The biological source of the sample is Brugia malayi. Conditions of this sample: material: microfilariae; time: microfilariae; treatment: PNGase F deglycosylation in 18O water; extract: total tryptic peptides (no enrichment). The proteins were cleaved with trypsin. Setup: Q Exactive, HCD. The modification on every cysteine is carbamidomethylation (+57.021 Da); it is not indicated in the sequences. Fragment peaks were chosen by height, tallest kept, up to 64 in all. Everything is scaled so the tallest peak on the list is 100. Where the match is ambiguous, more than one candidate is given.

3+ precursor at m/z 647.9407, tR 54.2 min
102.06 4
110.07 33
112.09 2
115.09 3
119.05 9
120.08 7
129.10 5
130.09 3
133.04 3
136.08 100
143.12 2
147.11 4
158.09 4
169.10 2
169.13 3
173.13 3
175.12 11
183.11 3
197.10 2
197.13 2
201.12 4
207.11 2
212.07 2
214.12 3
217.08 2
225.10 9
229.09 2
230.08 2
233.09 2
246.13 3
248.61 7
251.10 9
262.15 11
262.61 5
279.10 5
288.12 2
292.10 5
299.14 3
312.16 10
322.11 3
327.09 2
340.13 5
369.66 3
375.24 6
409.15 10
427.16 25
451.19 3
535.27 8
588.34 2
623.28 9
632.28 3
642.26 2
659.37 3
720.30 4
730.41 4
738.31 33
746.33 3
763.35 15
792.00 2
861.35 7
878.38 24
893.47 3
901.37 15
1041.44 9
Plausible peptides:
* HSDSPVDYYDNNCLSR | 0.99
Bonds covered: 13 of 15
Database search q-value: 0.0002
From protein: BMA-NOAH-2 (bma-noah-2, A0A0J9XW65)
Residues: 199-214
Species: Brugia malayi
Order taken from the database: H1-S2
Fragment matches: 110.07 = immonium H | 112.09 = immonium R-17 | 133.04 = immonium C(cam) | 136.08 = immonium Y | 158.09 = y1-17 | 169.13 = internal PV-28 | 173.13 = internal LS-28 | 175.12 = y1 | 183.11 = internal LS-18 | 197.10 = a2 | 197.13 = internal PV | 201.12 = internal LS | 225.10 = b2 | 229.09 = internal NN | 230.08 = internal DN | 251.10 = internal DY-28 | 262.15 = y2 | 262.61 = b5^2 | 279.10 = internal DY | 312.16 = internal PVD | 322.11 = b3-18 | 340.13 = b3 | 369.66 = b7^2 | 375.24 = y3 | 409.15 = b4-18 | 427.16 = b4 | 451.19 = b8^2 | 535.27 = y4 | 623.28 = b6 | 632.28 = y5-17 | 642.26 = parent-17^3 | 720.30 = b7-18 | 738.31 = b7 | 746.33 = y6-17 | 763.35 = y6 | 861.35 = y7-17 | 878.38 = y7 | 901.37 = b8 | 1041.44 = y8